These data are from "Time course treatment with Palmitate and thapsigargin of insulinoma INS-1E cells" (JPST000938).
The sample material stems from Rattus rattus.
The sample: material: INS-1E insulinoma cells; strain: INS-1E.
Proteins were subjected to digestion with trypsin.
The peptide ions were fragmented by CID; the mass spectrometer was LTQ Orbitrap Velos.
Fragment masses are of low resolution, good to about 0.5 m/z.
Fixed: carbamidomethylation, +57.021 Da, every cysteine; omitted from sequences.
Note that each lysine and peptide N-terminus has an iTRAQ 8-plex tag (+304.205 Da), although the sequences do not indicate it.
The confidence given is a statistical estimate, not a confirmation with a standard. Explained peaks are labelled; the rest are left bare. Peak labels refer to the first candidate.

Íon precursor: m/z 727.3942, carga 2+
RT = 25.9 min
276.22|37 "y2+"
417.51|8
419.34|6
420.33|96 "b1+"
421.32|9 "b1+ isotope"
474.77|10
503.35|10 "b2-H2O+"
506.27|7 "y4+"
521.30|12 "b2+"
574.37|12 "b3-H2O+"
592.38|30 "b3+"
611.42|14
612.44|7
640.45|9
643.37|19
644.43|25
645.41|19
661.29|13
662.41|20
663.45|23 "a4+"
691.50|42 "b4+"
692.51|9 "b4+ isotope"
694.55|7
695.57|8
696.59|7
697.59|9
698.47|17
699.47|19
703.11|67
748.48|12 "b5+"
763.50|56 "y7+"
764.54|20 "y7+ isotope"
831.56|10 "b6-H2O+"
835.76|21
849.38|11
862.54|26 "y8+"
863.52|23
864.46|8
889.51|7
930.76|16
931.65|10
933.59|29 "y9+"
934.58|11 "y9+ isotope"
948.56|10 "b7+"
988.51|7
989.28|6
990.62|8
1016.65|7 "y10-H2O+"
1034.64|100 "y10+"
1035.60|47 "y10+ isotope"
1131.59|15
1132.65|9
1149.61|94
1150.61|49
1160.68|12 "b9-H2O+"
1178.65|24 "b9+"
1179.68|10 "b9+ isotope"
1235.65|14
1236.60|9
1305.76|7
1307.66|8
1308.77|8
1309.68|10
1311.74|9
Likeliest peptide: DTAVGTVTETR - 99%
PTMs: only the fixed ones; Calculated mass: 1452.7727 Da; Mass error: +0.8 ppm; Matched intensity: 51%; Bonds covered: 7 of 10; Neutral mass: 1452.774 Da; Order taken from the database: T6-V7, T8-E9, T10-R11